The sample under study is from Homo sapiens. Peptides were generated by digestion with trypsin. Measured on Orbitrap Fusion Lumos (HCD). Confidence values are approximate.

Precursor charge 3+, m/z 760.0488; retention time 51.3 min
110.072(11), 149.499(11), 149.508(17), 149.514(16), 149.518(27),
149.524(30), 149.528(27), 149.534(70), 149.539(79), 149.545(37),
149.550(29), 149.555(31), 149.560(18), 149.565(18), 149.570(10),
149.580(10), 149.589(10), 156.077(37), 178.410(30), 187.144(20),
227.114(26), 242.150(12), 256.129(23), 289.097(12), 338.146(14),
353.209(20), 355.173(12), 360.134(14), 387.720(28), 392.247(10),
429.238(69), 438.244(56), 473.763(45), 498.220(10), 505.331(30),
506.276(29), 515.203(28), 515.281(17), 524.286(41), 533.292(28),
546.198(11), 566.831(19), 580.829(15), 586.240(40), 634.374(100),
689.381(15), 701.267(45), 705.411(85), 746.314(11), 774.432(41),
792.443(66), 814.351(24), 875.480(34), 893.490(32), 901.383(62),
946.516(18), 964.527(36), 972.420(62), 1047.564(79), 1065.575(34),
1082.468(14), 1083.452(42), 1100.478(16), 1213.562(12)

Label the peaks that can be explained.
- b3+, 634.374
- b4+, 705.411
- b8-H2O+, 1047.564
- b5+, 792.443
- y8+, 901.383
- y9+, 972.420
- y6+, 701.267
- y10-NH3+, 1083.452
- b5-H2O+, 774.432
- y5+, 586.240
- y1+, 156.077
- b7+, 964.527
- b8+, 1065.575
- b6-H2O+, 875.480
- b6+, 893.490
- b2+, 505.331
- y4+, 515.203
- y2+, 227.114
- y7+, 814.351
- b7-H2O+, 946.516
- y10+, 1100.478
- int(AC(+57.02)Q), 360.134
- y10-H2O+, 1082.468
- y3-NH3+, 338.146
- int(C(+57.02)Q), 289.097
- int(LQ), 242.150
- y11+, 1213.562
- y3+, 355.173
- H immonium, 110.072
- b1+, 392.247

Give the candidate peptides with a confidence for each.
1. (+304.21)-SLEASTATLQASLDAC(+57.02)QAH: 99%

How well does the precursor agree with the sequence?
Expected m/z 760.0483; deviation +0.6 ppm.